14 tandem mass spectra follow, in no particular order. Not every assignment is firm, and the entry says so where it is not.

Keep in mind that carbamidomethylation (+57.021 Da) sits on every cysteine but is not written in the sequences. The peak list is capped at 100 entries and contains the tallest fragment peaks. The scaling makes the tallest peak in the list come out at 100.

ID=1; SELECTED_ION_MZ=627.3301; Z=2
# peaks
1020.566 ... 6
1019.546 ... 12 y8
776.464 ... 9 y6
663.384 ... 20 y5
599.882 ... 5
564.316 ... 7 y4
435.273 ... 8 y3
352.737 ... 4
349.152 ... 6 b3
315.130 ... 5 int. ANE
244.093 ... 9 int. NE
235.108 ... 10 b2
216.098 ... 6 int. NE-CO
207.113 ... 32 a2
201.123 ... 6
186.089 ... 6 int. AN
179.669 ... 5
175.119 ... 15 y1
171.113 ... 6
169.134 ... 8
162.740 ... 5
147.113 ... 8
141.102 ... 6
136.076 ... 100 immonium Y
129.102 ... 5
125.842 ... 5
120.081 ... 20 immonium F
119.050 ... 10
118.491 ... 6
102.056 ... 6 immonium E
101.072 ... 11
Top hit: YANELVEFIR
Chance of being right: 0.99
Elemental formula: C58H88N14O17; Mass error: +0.4 ppm; Protein's organism: Cupriavidus necator; Residues whose order the peaks leave open: Y1-A2, F8-I9

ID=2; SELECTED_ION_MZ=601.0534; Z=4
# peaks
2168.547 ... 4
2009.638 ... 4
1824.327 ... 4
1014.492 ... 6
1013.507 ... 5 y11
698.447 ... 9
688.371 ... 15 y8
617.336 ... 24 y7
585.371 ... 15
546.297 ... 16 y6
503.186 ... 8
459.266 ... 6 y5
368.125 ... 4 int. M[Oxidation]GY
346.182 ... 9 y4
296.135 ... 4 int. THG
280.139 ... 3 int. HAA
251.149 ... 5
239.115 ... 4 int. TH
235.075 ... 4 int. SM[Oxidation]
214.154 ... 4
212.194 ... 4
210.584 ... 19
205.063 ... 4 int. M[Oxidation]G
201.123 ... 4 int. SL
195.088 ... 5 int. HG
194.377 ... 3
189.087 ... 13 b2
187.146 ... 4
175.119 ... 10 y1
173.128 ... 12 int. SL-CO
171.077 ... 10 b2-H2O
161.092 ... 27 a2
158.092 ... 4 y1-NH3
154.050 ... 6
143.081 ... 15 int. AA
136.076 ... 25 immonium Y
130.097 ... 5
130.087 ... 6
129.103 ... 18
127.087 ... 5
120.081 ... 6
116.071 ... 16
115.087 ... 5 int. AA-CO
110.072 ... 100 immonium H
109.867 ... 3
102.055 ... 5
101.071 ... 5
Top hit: TSM[Oxidation]GYITHGPTLLTSHAASLGGGR
Chance of being right: 0.90
Elemental formula: C102H165N31O34S; Mass error: -0.5 ppm; Protein's organism: Cupriavidus necator; Residues whose order the peaks leave open: T1-S2, M3-L13, T14-H16

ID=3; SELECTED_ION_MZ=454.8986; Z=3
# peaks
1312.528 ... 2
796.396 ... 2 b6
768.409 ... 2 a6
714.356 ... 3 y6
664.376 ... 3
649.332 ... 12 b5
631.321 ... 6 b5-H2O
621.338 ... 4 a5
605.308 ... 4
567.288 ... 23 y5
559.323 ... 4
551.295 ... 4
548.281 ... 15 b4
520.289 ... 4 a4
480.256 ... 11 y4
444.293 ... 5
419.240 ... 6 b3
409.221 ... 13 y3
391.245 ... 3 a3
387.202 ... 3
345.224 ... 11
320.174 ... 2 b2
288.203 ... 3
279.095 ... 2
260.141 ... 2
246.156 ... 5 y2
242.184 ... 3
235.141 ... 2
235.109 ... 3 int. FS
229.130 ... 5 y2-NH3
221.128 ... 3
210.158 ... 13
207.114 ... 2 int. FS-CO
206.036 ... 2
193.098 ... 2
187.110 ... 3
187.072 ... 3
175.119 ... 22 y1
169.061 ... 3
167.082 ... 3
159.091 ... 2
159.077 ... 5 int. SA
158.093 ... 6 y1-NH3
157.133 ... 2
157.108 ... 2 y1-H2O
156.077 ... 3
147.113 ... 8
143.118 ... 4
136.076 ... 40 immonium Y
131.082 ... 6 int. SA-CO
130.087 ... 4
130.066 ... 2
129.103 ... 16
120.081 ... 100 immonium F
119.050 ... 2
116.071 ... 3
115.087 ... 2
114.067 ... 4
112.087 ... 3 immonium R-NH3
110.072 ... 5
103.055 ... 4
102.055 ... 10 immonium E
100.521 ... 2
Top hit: RYVETFSAYAR
Chance of being right: 0.99
Elemental formula: C62H91N17O18; Mass error: +0.9 ppm; Protein's organism: Cupriavidus necator; Residues whose order the peaks leave open: R1-Y2

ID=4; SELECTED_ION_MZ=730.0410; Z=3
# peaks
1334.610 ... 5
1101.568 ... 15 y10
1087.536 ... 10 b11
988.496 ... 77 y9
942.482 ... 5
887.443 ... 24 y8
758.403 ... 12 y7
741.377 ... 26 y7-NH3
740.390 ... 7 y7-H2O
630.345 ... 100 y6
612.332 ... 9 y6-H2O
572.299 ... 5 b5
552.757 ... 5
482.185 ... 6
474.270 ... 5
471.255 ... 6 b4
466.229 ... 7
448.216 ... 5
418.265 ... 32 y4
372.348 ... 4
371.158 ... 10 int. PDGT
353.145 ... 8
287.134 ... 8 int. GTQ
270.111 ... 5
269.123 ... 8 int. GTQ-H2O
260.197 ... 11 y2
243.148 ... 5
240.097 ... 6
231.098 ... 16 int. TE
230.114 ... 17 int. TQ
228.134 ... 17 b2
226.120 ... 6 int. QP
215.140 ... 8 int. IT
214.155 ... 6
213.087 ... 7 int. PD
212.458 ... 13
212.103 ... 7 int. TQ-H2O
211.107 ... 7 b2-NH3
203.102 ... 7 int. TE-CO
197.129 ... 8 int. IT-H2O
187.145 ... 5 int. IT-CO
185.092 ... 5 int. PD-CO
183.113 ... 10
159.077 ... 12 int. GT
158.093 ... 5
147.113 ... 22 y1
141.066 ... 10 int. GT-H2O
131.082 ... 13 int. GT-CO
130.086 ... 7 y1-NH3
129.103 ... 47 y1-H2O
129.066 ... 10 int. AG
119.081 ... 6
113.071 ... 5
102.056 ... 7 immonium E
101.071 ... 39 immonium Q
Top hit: LNKDTAGTGTQITEQPDGTLK
Chance of being right: 0.99
Elemental formula: C91H154N26O36; Mass error: -0.3 ppm; Protein's organism: Cupriavidus necator; Residues whose order the peaks leave open: L1-N2, K3-D4, A6-Q11, P16-D17, G18-T19

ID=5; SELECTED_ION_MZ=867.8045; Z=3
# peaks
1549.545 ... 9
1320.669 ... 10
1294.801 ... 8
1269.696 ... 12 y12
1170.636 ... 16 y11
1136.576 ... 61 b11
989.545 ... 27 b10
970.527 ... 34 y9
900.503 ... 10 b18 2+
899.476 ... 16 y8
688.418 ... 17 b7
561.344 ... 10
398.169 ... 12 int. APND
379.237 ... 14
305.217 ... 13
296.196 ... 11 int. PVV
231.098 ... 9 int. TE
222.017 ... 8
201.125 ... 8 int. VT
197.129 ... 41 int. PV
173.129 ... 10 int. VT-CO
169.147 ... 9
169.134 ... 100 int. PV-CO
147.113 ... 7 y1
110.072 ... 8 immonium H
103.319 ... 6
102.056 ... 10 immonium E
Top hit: HGPLALVTEAM[Oxidation]PVVTVAPNDALLEK
Chance of being right: 0.90
Elemental formula: C116H193N29O36S; Mass error: +1.3 ppm; Protein's organism: Cupriavidus necator; Residues whose order the peaks leave open: H1-V7, T8-A10, P12-V13, T15-V16, N19-E24

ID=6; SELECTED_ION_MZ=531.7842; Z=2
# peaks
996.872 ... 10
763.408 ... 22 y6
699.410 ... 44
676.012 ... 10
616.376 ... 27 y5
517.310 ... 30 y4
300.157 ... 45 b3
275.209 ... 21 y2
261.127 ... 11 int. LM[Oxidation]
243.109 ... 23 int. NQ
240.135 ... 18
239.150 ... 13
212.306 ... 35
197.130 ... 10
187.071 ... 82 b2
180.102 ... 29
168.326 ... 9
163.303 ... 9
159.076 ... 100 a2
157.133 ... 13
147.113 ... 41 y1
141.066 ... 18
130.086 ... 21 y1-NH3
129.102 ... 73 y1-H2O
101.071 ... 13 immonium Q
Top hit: DALM[Oxidation]VNQKK
Chance of being right: 0.99
Elemental formula: C44H79N13O15S; Mass error: -0.1 ppm; Protein's organism: Cupriavidus necator; Residues whose order the peaks leave open: D1-A2, N6-Q7

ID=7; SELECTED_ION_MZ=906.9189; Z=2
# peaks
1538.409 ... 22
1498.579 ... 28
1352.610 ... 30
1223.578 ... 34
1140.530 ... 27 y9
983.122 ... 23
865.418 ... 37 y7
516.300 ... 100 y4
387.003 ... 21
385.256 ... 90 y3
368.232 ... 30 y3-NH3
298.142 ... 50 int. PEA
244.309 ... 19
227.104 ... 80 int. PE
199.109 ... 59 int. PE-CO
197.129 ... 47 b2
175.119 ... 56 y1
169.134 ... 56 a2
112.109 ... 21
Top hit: VPEAEM[Oxidation]QFSFDMPLR
Chance of being right: 0.90
Elemental formula: C80H121N19O25S2; Mass error: +0.6 ppm; Protein's organism: Cupriavidus necator; Residues whose order the peaks leave open: V1-P2, E3-M6, Q7-F8, S9-D11, P13-L14

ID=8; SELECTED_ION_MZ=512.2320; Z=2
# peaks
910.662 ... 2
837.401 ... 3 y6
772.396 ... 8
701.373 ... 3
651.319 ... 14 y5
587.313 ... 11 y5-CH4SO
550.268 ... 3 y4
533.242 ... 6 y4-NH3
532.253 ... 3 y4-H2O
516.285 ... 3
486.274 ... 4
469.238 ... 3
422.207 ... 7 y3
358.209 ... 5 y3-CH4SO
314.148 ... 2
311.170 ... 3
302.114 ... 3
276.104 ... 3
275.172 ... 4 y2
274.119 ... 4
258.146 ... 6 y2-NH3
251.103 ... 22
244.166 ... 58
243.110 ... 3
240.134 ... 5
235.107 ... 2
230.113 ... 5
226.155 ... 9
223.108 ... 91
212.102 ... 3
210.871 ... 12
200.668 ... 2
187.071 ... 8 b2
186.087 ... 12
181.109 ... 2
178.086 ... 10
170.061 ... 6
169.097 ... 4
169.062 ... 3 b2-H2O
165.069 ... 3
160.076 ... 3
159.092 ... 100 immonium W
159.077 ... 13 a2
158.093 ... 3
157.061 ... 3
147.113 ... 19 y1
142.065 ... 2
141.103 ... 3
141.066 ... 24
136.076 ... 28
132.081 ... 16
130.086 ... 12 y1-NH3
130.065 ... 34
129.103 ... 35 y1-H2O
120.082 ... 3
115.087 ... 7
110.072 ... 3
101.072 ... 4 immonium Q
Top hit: ADWTQM[Oxidation]QK
Chance of being right: 0.99
Elemental formula: C43H66N12O15S; Mass error: +0.3 ppm; Protein's organism: Cupriavidus necator; Residues whose order the peaks leave open: A1-D2

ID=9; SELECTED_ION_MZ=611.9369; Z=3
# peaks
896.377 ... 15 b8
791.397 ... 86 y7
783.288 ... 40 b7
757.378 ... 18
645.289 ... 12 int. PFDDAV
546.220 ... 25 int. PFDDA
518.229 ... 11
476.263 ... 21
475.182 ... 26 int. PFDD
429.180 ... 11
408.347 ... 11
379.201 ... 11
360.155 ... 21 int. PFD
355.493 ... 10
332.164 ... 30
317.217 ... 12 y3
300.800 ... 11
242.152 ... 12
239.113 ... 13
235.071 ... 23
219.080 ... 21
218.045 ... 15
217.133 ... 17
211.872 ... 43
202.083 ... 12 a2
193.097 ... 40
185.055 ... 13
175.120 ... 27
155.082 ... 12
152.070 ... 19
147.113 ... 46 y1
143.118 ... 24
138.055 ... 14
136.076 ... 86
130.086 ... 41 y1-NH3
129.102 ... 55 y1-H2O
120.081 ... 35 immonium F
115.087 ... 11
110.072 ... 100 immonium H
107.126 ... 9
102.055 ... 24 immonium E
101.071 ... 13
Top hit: NDDTHAEIM[Oxidation]PFDDAVK
Chance of being right: 0.90
Elemental formula: C77H116N20O30S; Mass error: +0.1 ppm; Protein's organism: Cupriavidus necator; Residues whose order the peaks leave open: N1-E7, P10-D13, A14-V15

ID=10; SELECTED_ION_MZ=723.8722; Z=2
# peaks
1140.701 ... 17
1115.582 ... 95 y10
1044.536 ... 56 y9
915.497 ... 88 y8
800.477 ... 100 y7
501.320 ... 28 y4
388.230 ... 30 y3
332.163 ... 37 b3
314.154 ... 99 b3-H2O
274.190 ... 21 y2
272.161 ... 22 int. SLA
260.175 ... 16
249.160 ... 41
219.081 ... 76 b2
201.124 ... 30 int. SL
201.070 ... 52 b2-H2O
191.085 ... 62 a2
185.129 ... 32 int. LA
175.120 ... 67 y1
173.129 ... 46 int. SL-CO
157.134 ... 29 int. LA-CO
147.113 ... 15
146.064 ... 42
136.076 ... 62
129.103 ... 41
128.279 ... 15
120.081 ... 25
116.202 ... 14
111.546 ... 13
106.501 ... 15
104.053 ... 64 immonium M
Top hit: MSLAEDGNKLNVR
Chance of being right: 0.99
Elemental formula: C59H103N19O21S; Mass error: +0.1 ppm; Protein's organism: Cupriavidus necator; Residues whose order the peaks leave open: M1-S2, G7-K9

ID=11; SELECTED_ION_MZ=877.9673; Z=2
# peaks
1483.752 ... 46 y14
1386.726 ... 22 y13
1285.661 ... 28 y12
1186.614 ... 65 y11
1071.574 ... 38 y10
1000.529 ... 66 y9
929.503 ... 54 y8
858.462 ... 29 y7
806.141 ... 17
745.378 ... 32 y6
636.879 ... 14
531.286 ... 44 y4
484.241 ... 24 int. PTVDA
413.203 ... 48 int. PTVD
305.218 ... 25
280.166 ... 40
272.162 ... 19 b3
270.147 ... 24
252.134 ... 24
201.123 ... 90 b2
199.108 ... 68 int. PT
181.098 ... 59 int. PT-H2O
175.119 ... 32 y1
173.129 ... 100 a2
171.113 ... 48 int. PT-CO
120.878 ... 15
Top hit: SLAPTVDAAALVDNLER
Chance of being right: 0.99
Elemental formula: C75H127N21O27; Mass error: -0.6 ppm; Protein's organism: Cupriavidus necator; Residues whose order the peaks leave open: S1-L2, V12-D13, N14-E16

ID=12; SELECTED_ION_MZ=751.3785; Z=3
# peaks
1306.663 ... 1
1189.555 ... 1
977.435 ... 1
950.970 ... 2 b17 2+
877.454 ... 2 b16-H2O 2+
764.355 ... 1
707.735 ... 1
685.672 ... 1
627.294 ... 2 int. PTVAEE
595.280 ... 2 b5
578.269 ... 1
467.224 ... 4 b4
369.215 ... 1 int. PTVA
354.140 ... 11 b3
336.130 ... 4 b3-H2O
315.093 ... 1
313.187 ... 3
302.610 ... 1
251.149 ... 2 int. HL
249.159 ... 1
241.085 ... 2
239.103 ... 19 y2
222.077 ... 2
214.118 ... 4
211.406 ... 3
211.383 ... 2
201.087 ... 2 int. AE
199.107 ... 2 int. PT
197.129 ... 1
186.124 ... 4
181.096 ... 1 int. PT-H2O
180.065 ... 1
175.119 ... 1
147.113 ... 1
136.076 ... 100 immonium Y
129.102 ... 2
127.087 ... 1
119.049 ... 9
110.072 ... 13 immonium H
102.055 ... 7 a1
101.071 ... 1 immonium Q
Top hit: ESHLQTTVQLHPTVAEELYG
Chance of being right: 0.85
Elemental formula: C99H154N26O34; Mass error: +0.7 ppm; Residues whose order the peaks leave open: E1-H3, T6-E17, Y19-G20

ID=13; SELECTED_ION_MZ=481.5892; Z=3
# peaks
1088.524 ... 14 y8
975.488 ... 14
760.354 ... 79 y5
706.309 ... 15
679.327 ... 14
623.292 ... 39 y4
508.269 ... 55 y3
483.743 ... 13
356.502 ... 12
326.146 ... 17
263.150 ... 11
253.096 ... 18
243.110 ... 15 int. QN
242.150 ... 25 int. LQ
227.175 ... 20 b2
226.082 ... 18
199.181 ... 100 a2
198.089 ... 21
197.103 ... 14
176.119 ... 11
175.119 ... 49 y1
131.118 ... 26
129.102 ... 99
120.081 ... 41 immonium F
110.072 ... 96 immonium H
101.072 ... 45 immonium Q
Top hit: ILQNTIHDWFR
Chance of being right: 0.98
Elemental formula: C67H99N19O17; Mass error: -0.6 ppm; Protein's organism: Cupriavidus necator; Residues whose order the peaks leave open: N4-I6, W9-F10

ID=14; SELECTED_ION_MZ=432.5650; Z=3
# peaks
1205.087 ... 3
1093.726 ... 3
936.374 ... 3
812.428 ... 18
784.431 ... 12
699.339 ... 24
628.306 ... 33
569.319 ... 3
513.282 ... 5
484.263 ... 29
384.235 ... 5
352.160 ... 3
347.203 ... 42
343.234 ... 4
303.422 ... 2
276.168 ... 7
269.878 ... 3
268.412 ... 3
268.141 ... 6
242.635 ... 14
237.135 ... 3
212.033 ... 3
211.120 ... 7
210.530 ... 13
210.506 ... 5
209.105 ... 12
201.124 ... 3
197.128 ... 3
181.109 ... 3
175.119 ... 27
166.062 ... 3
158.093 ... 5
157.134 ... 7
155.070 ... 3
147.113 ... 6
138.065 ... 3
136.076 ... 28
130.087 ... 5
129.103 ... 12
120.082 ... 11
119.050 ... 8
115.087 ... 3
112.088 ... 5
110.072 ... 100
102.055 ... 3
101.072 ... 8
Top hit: none found

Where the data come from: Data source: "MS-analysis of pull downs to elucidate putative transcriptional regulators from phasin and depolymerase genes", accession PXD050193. In terms of species, the sample is from Cupriavidus necator H16. The protease here was trypsin. Source instrument: Q Exactive HF. The software merged each recognised isotope cluster into one peak at charge 1.